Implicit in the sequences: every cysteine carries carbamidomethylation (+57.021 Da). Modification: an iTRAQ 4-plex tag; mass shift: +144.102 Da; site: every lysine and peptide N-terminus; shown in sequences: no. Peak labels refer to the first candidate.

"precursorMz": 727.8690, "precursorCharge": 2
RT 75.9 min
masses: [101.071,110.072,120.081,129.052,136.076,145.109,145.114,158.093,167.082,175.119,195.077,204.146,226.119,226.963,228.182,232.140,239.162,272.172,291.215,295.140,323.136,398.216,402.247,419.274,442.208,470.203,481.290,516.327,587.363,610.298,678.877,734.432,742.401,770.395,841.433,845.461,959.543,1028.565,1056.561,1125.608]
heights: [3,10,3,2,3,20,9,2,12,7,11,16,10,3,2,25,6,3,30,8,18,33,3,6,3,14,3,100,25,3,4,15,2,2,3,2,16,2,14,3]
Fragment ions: y1 +K (291.215); y2 +Q (419.274); y3 +P (516.327); y4 +A (587.363); y5 +F (734.432); y7 +PQ (959.543); b1 +S (232.140); y2-NH3 (402.247); y6-NH3 (845.461); y8-H3PO4 (1028.565); y9-H3PO4 (1125.608); b3-H3PO4 (398.216); b6-H3PO4 (770.395); b7-H3PO4 (841.433); a1 (204.146); precursor-H3PO4 2+ (678.877); PQ internal (226.119); imm Q (101.071); imm F (120.081); intact tag (145.109)
Candidates:
1. SPS(ph)PQFAPQK | 0.99
Chemical formula: C57[13C]6H100N15[15N]2O20P
Calculated monoisotopic mass: 1453.7210 Da
Matched intensity: 70%
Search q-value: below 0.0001
Source protein: Protein Shroom2 (Shroom2, A2ALU4)
Location: 1041-1050
Organism: Mus musculus

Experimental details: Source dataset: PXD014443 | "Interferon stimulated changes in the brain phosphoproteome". Sample source (organism): Mus musculus. Conditions of this sample: material: primary astrocytes; extract: singly phosphorylated peptides; fraction: 2. Proteins were proteolysed with trypsin. The peptides were measured on Q Exactive.